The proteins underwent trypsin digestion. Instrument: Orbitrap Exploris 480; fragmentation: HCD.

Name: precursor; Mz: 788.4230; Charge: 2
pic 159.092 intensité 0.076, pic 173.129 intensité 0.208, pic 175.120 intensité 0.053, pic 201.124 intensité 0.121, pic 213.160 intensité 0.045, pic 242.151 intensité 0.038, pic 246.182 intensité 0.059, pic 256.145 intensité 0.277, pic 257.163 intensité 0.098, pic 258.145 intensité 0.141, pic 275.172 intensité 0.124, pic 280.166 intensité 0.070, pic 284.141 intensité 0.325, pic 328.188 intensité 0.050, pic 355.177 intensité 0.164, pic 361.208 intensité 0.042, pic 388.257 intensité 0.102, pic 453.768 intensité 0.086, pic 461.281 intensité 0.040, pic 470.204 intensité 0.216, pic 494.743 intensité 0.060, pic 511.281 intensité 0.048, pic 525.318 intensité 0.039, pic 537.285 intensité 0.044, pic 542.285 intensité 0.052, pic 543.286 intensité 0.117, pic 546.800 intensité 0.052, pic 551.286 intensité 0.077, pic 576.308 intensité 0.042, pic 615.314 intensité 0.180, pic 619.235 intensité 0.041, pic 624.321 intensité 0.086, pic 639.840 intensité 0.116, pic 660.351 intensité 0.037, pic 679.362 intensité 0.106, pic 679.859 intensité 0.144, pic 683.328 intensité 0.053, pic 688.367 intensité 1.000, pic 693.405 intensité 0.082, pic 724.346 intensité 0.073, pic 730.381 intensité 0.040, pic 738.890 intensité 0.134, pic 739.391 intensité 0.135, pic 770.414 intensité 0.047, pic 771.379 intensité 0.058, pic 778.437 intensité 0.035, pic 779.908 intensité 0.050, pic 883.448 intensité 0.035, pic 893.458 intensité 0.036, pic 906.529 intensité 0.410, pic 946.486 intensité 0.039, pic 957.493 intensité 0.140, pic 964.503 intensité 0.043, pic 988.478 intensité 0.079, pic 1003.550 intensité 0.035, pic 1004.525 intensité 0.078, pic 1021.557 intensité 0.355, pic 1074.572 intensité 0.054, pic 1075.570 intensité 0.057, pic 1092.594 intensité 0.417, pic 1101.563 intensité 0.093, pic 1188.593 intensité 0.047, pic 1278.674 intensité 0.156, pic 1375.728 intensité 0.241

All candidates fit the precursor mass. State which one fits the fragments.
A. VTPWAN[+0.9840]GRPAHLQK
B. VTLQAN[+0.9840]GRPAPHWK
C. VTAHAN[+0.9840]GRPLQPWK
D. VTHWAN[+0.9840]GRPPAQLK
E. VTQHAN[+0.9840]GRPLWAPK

Option: A; peptide: VTPWAN[+0.9840]GRPAHLQK.

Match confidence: 0.99
Annotation: imm. W (159.092) | a2 (173.129) | b2 (201.124) | int. LQ (242.151) | int. PW-CO (256.145) | y2-H2O (257.163) | y2-NH3 (258.145) | y2 (275.172) | b3-H2O (280.166) | int. PW (284.141) | int. PWA (355.177) | y3 (388.257) | y8^2 (453.768) | int. PWAN[+0.9840] (470.204) | y9^2 (511.281) | y4 (525.318) | b5-H2O (537.285) | y10^2 (546.800) | y11^2 (639.840) | y12-NH3^2 (679.859) | int. PWAN[+0.9840]GR (683.328) | y12^2 (688.367) | y6 (693.405) | y13-NH3^2 (730.381) | y13^2 (738.890) | y13^2 iso1 (739.391) | p-NH3^2 (779.908) | b8 (883.448) | y8 (906.529) | y9-NH3 (1004.525) | y9 (1021.557) | y10-NH3 (1075.570) | y10 (1092.594) | b11 (1188.593) | y11 (1278.674) | y12 (1375.728)